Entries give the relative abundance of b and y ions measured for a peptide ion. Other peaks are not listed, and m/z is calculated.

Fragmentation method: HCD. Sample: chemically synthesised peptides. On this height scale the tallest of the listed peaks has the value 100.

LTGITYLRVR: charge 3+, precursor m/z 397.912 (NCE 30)
175.119 19 y1
215.139 10 b2
272.160 3 b3
274.187 2 y2
353.722 2 y5(2+)
404.245 19 y6(2+)
460.787 7 y7(2+)
489.298 100 y8(2+)
509.308 1 b9(2+)
539.822 94 y9(2+)
543.373 2 y4
706.436 4 y5
807.484 8 y6

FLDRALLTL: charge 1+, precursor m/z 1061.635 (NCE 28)
532.288 27 b4
603.325 10 b5
686.456 100 y6
716.409 11 b6
801.483 10 y7
829.493 21 b7
930.541 26 b8

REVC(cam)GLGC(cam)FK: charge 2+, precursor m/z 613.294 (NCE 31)
147.113 54 y1
286.151 7 b2
294.181 69 y2
301.639 2 b5(2+)
358.181 11 b6(2+)
385.219 11 b3
386.692 10 b7(2+)
454.212 21 y3
466.707 2 b8(2+)
511.233 38 y4
545.250 14 b4
602.271 32 b5
624.317 6 y5
681.339 13 y6
715.356 55 b6
772.377 66 b7
932.408 100 b8
940.438 9 y8
1069.480 7 y9
1079.476 55 b9

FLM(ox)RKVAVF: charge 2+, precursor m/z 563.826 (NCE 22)
166.086 11 y1
261.160 4 b2
265.155 7 y2
396.233 5 b6(2+)
431.752 5 b7(2+)
433.749 4 y7(2+)
481.286 100 b8(2+)
490.292 10 y8(2+)
791.460 8 b6
862.497 8 b7
961.565 4 b8

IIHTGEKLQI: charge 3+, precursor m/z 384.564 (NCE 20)
132.102 19 y1
182.621 1 b3(2+)
227.175 3 b2
233.145 1 b4(2+)
260.160 2 y2
261.655 1 b5(2+)
364.234 9 b3
390.224 1 b7(2+)
394.729 2 y7(2+)
463.259 25 y8(2+)
465.282 1 b4
501.340 3 y4
510.795 64 b9(2+)
519.801 100 y9(2+)
522.303 1 b5
630.382 2 y5
651.346 4 b6
687.404 5 y6
779.441 2 b7
788.451 13 y7
925.510 1 y8

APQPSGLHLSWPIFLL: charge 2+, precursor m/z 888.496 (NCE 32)
132.102 3 y1
169.097 22 b2
245.186 47 y2
297.156 25 b3
392.254 13 y3
394.208 2 b4
394.706 9 b8(2+)
451.248 7 b9(2+)
481.241 4 b5
494.764 19 b10(2+)
587.804 44 b11(2+)
602.391 32 y5
636.330 57 b12(2+)
651.346 12 b7
692.872 47 b13(2+)
766.406 13 b14(2+)
788.405 24 b8
901.489 42 b9
988.521 41 b10
1174.600 100 b11
1271.653 8 b12
1384.737 40 b13
1479.836 14 y13
1531.806 18 b14